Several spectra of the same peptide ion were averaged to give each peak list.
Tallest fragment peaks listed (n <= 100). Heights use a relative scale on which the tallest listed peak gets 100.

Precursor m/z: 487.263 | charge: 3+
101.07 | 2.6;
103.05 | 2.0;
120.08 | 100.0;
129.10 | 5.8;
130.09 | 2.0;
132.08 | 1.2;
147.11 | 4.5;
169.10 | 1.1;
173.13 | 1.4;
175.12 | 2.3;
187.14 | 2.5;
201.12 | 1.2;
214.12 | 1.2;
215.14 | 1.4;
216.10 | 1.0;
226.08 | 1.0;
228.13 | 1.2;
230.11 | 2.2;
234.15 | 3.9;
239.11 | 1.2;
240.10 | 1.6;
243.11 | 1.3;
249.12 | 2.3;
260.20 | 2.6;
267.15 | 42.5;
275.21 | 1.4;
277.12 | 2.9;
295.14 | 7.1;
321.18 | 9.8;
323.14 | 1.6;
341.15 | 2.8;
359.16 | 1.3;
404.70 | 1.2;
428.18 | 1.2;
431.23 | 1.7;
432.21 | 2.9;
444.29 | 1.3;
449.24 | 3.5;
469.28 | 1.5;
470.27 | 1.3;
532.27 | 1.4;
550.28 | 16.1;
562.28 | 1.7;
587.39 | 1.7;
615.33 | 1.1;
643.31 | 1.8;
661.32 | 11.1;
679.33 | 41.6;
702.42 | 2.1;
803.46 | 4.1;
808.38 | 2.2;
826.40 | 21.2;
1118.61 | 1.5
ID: VNQSDITDAQIKK
Estimated probability: 90%
Modifications: none | Formula: C61H106N18O23 | Cleavages seen: 7 of 12
Ions assigned:
- y(1)-H2O+, 129.10
- y(1)+, 147.11
- y(7)+, 803.46
- immonium Q, 101.07
- y(6)+, 702.42
- y(1)-NH3+, 130.09
- y(5)+, 587.39
- y(10)+, 1118.61
- y(2)+, 275.21
- b(2)+, 214.12
- y(11)-NH3++, 615.33

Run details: In terms of species, the sample is from Escherichia coli. Peptides were fragmented with HCD.